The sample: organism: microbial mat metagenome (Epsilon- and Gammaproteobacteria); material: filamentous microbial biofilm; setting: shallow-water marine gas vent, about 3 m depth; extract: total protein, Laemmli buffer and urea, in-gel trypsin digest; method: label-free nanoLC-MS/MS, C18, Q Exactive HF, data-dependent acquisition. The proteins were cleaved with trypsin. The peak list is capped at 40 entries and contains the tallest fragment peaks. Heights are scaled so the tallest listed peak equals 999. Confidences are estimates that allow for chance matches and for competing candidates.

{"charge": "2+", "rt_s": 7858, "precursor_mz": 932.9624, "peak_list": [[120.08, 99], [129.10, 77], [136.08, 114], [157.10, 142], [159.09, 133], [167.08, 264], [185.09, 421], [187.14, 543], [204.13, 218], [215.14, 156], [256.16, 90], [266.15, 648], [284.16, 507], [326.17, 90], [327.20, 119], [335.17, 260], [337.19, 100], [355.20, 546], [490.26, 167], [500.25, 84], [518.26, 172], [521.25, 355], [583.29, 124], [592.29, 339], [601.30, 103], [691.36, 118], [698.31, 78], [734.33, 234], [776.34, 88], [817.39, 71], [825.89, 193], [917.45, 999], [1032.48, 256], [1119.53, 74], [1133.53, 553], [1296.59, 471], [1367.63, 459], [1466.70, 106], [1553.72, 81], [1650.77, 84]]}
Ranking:
  TIPSVAYTDPEVAWMGK	near certain
Modified residues: none
Chemical formula: C85H129N19O26S
Calculated mass: 1863.9077 Da
Mass error: +1.4 ppm
Peaks accounted for:
m/z 917.45: y8
m/z 266.15: int. PSV-H2O
m/z 1133.53: y10
m/z 355.20: int. PSVA
m/z 187.14: a2
m/z 284.16: int. PSV
m/z 1296.59: y11
m/z 1367.63: y12
m/z 185.09: int. PS
m/z 521.25: y4
m/z 592.29: y5
m/z 167.08: int. PS-H2O
m/z 335.17: y3
m/z 1032.48: y9
m/z 204.13: y2
m/z 825.89: y15++
m/z 518.26: int. PSVAY
m/z 215.14: b2
m/z 157.10: int. PS-CO
m/z 159.09: immonium W
m/z 583.29: int. PEVAW
m/z 691.36: y6
m/z 136.08: immonium Y
m/z 1466.70: y13
m/z 326.17: int. PEV
m/z 1650.77: y15
m/z 1553.72: y14
m/z 129.10: y1-H2O